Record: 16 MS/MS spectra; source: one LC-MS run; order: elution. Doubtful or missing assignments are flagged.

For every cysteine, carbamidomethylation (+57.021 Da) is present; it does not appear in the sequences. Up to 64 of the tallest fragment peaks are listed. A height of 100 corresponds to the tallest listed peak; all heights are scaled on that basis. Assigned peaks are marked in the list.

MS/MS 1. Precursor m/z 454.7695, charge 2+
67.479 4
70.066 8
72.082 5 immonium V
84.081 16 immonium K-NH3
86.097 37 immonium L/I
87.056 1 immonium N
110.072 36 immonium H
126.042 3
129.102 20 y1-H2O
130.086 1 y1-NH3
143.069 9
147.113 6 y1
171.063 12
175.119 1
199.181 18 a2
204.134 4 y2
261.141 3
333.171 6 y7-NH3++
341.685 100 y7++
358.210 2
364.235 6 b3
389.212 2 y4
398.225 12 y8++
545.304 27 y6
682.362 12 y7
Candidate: LLHGVANGK, 99%
Modified residues: none; Theoretical neutral mass: 907.5240 Da; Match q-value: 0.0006; Organism: Pseudomonas putida

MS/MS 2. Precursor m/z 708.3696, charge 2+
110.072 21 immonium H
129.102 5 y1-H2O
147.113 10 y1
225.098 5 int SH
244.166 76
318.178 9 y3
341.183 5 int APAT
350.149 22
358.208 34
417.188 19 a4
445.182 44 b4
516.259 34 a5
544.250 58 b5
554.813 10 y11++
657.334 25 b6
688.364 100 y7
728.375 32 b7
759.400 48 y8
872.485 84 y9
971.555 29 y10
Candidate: GYSHVLAPATTNGK, 99%
Modified residues: none; Theoretical neutral mass: 1414.7205 Da; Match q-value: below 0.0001; Organism: Pseudomonas putida

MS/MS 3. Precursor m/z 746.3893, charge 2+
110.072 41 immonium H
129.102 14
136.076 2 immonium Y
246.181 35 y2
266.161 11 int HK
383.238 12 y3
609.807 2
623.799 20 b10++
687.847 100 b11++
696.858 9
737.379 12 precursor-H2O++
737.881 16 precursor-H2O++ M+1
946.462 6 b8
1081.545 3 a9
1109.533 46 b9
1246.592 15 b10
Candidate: FRQEGSQLYHKV, 90%
Modified residues: none; Theoretical neutral mass: 1490.7630 Da; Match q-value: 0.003; Organism: Pseudomonas putida

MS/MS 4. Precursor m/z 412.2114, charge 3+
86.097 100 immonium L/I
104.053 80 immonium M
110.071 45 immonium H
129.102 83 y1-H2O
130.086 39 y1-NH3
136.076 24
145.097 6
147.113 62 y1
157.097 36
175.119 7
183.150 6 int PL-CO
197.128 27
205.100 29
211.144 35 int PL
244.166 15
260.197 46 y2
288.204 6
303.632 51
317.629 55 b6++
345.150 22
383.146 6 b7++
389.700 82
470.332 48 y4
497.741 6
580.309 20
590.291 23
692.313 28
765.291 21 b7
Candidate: AGHHCAMPLLK, 90%
Modified residues: only the fixed ones; Theoretical neutral mass: 1233.6111 Da; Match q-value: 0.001; Organism: Pseudomonas putida

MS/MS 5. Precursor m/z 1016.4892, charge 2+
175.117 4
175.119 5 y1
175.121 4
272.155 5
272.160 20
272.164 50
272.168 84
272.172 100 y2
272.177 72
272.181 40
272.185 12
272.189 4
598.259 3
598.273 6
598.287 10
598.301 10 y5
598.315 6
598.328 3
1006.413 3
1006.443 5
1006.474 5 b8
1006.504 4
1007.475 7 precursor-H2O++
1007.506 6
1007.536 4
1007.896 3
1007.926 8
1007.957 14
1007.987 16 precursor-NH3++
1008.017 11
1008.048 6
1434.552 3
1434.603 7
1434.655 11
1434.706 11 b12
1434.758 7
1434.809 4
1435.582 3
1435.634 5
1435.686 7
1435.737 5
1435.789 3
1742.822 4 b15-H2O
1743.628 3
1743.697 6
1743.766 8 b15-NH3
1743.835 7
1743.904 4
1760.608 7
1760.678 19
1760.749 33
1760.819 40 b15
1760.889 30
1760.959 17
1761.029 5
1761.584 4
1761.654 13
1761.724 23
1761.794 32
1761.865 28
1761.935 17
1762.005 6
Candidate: QFRTEQTDTVLDNPDPR, 90%
Modified residues: none; Theoretical neutral mass: 2030.9657 Da; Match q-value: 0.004; Organism: Pseudomonas putida

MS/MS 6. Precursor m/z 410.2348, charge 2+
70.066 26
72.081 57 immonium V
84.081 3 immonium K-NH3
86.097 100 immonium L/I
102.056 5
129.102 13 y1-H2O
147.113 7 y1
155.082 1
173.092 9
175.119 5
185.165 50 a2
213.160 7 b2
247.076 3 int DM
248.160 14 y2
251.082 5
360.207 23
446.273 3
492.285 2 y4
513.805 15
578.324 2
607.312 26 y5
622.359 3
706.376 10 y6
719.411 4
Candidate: LVDMLTK, 99%
Modified residues: none; Theoretical neutral mass: 818.4572 Da; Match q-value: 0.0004; Organism: Pseudomonas putida

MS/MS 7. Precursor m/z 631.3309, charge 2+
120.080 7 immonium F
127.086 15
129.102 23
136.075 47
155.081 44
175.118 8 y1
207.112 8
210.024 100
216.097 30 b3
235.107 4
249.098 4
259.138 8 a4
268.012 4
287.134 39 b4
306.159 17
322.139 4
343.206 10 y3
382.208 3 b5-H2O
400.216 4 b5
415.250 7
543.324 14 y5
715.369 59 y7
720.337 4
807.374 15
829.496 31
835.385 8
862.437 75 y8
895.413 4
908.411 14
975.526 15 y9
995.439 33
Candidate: TGGALFGDTVPAR, 99%
Modified residues: none; Theoretical neutral mass: 1260.6463 Da; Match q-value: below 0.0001; Organism: Pseudomonas putida

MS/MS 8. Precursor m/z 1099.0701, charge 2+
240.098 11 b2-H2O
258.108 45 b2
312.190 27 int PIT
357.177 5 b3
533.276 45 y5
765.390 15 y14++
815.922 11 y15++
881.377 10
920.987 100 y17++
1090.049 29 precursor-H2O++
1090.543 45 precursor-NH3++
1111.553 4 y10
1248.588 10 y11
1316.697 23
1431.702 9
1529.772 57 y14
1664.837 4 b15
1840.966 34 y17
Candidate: EQVPITPIAHSTVYQPMSAK, 90%
Modified residues: none; Theoretical neutral mass: 2196.1249 Da; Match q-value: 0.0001; Organism: Pseudomonas putida

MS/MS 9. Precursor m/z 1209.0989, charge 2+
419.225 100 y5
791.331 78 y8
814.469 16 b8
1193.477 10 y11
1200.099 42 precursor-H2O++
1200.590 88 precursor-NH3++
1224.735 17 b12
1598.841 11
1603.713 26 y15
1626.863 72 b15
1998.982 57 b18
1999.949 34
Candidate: GTTVSIRVPTLVNCQPCDGSGAK, 60%

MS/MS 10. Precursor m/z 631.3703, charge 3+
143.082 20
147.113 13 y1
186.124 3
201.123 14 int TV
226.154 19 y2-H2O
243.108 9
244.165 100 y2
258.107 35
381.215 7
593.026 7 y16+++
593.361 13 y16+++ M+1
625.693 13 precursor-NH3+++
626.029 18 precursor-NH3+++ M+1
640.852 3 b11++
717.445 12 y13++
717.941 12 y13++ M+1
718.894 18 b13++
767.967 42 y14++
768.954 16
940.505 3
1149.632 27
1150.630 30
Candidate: DNKTVRPLNIEVGVLPK, 90%
Modified residues: none; Theoretical neutral mass: 1891.0891 Da; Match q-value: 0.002; Organism: Pseudomonas putida

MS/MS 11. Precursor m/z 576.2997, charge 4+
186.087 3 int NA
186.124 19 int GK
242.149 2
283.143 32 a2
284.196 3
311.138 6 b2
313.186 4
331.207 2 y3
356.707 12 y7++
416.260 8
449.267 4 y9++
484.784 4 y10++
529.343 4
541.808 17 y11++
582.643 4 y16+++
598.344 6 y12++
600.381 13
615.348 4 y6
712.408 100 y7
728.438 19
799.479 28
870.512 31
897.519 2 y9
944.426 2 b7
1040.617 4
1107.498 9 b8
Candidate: FYFVHSYYINAGKPGQVVGR, 99%
Modified residues: none; Theoretical neutral mass: 2301.1695 Da; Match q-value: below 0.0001; Organism: Pseudomonas putida

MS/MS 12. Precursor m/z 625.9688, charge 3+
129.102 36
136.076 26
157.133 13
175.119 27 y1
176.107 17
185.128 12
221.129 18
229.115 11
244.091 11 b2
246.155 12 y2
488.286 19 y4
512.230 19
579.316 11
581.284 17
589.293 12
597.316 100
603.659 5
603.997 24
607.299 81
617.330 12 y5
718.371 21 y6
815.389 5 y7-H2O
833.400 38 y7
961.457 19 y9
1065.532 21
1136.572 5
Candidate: ENTTIIDGAGADTEIEAR, 90%
Modified residues: none; Theoretical neutral mass: 1874.8858 Da; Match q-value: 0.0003; Organism: Pseudomonas putida

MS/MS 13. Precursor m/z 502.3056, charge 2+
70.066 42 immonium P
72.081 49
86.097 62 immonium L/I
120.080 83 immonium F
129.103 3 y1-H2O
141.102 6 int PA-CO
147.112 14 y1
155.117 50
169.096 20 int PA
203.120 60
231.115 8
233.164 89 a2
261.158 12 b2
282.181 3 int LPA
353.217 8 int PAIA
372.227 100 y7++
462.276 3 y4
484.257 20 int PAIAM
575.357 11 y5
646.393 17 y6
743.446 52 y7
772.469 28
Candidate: FLPAIAMIK, 99%
Modified residues: none; Theoretical neutral mass: 1002.5936 Da; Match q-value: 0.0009; Organism: Pseudomonas putida

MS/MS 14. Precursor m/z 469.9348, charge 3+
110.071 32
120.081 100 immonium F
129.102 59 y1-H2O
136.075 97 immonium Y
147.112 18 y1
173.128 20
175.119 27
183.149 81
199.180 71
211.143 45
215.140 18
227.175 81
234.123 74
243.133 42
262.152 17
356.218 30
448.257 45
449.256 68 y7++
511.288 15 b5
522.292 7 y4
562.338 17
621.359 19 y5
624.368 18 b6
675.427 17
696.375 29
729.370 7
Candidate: KGPLDIYVFDIK, 90%
Modified residues: none; Theoretical neutral mass: 1406.7810 Da; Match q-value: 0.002; Organism: Pseudomonas putida

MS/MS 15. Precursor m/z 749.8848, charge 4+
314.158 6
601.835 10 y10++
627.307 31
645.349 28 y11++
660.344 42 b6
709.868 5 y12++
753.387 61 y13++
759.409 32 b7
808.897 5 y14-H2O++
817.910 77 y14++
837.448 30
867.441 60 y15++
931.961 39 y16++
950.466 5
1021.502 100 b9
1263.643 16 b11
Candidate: RFAGIDVFDIEVESESPQAFIDTVRR, 90%
Modified residues: none; Theoretical neutral mass: 2995.5039 Da; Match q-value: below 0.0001; Organism: Pseudomonas putida

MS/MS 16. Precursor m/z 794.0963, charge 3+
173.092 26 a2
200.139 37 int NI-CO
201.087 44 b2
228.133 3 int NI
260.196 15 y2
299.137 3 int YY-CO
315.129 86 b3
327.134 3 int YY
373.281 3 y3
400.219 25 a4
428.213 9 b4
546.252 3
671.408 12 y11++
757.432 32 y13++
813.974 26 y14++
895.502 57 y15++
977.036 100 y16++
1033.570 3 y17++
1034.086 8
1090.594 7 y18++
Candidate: AENIYYIGDLIQRTEVELLK, 90%
Modified residues: none; Theoretical neutral mass: 2379.2686 Da; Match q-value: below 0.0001; Organism: Pseudomonas putida

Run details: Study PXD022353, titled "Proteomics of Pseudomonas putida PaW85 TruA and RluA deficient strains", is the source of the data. The biological material was derived from Pseudomonas putida KT2440. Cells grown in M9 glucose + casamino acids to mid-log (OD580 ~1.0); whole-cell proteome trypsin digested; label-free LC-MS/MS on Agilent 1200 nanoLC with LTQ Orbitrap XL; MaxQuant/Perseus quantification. Conditions of this sample: strain: PaW85 (KT2440 isogenic); material: whole cells; genotype: rluA deletion; medium: M9 glucose + casamino acids; time: mid-log phase. Enzyme: trypsin. The instrument was LTQ Orbitrap XL.